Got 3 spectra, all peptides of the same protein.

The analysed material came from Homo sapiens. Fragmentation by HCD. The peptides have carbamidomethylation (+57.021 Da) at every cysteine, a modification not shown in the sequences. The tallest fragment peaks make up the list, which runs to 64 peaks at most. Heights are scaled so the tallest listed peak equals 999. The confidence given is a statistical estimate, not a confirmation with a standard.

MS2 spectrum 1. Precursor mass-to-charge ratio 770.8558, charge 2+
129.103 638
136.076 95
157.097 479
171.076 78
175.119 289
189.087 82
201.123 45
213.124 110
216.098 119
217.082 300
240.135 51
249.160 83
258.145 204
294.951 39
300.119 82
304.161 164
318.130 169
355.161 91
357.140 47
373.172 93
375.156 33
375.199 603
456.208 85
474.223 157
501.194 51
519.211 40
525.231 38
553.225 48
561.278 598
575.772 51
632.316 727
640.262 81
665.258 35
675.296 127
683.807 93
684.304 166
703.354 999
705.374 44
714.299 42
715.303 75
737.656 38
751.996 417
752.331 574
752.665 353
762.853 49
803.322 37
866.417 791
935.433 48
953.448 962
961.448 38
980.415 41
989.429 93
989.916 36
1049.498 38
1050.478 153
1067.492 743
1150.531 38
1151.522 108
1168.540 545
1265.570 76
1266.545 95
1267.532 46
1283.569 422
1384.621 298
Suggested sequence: GVTDTNSYAAWAER
Conf.: confident, 99%
Alternative assignments: none close
Fragment assignments: 175.119 -> y1; 304.161 -> y2; 375.199 -> y3; 561.278 -> y4; 632.316 -> y5; 703.354 -> y6; 866.417 -> y7; 953.448 -> y8; 1067.492 -> y9; 1168.540 -> y10; 1283.569 -> y11; 1384.621 -> y12; 157.097 -> b2; 258.145 -> b3; 373.172 -> b4; 474.223 -> b5; 675.296 -> b7; 935.433 -> y8-H2O; 1150.531 -> y10-H2O; 1151.522 -> y10-NH3; 575.772 -> y10-H2O++; 1266.545 -> y11-NH3; 683.807 -> y12-H2O++; 684.304 -> y12-NH3++; 240.135 -> b3-H2O; 355.161 -> b4-H2O; 456.208 -> b5-H2O; 129.103 -> a2; 189.087 -> int. TD-CO; 201.123 -> int. VT; 216.098 -> int. TN; 217.082 -> int. TD; 300.119 -> int. TDT-H2O; 318.130 -> int. TDT; 136.076 -> imm. Y

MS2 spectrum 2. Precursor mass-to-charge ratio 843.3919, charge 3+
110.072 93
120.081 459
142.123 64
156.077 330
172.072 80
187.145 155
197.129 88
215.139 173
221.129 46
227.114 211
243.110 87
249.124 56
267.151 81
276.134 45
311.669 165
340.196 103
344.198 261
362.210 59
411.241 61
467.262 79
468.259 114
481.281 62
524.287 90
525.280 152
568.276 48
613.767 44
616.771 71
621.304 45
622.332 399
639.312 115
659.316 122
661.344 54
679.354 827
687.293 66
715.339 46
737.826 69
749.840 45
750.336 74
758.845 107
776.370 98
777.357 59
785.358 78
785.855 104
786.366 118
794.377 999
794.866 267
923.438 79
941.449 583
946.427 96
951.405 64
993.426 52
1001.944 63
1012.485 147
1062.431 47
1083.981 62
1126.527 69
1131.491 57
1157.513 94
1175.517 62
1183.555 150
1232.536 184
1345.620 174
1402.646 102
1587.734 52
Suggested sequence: LTFFQGDHNDGLGNAFDGPGGALAH
Conf.: confident, 99%
Alternative assignments: none close
Fragment assignments: 156.077 -> y1; 227.114 -> y2; 340.196 -> y3; 411.241 -> y4; 468.259 -> y5; 525.280 -> y6; 622.332 -> y7; 311.669 -> y7++; 679.354 -> y8; 794.377 -> y9; 941.449 -> y10; 1012.485 -> y11; 1126.527 -> y12; 1183.555 -> y13; 1083.981 -> y22++; 1157.513 -> y23++; 215.139 -> b2; 362.210 -> b3; 1175.517 -> b10; 1232.536 -> b11; 616.771 -> b11++; 1345.620 -> b12; 1402.646 -> b13; 758.845 -> b14++; 1587.734 -> b15; 776.370 -> y9-H2O; 923.438 -> y10-H2O; 1001.944 -> y21-NH3++; 197.129 -> b2-H2O; 344.198 -> b3-H2O; 749.840 -> b14-H2O++; 750.336 -> b14-NH3++; 785.358 -> b15-H2O++; 785.855 -> b15-NH3++; 187.145 -> a2; 172.072 -> int. GN; 221.129 -> int. TF-CO; 243.110 -> int. GNA; 249.124 -> int. TF; 276.134 -> int. FQ; 467.262 -> int. PGGALA; 110.072 -> imm. H; 120.081 -> imm. F

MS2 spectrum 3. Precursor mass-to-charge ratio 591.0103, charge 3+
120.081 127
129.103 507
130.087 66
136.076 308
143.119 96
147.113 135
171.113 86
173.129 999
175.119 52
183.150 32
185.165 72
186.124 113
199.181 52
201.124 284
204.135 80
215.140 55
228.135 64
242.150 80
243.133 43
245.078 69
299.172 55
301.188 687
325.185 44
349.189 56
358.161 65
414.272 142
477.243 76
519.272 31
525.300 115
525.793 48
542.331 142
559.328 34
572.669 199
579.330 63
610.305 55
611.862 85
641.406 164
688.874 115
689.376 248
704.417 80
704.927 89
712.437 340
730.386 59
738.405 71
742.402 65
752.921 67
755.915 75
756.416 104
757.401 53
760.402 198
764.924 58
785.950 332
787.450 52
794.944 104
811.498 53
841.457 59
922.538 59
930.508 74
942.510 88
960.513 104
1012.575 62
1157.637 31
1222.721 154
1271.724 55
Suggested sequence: SLYGKPLGGSVAVQLPGK
Conf.: confident, 99%
Alternative assignments: none close
Fragment assignments: 147.113 -> y1; 204.135 -> y2; 301.188 -> y3; 414.272 -> y4; 542.331 -> y5; 641.406 -> y6; 712.437 -> y7; 811.498 -> y8; 1012.575 -> y11; 1222.721 -> y13; 611.862 -> y13++; 704.417 -> y15++; 785.950 -> y16++; 201.124 -> b2; 960.513 -> b10; 129.103 -> y1-H2O; 130.087 -> y1-NH3; 186.124 -> y2-H2O; 525.300 -> y5-NH3; 942.510 -> b10-H2O; 173.129 -> a2; 143.119 -> int. LG-CO; 171.113 -> int. LG; 228.135 -> int. VQ; 242.150 -> int. QL; 299.172 -> int. AVQ; 325.185 -> int. PLGG; 349.189 -> int. YGK; 136.076 -> imm. Y

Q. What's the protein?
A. Matrix metalloproteinase-28 (MMP28, Q9H239).

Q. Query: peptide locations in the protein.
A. GVTDTNSYAAWAER (92-105), LTFFQGDHNDGLGNAFDGPGGALAH (183-207), SLYGKPLGGSVAVQLPGK (281-298).

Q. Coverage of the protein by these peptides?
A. 57 of 520 residues (11%).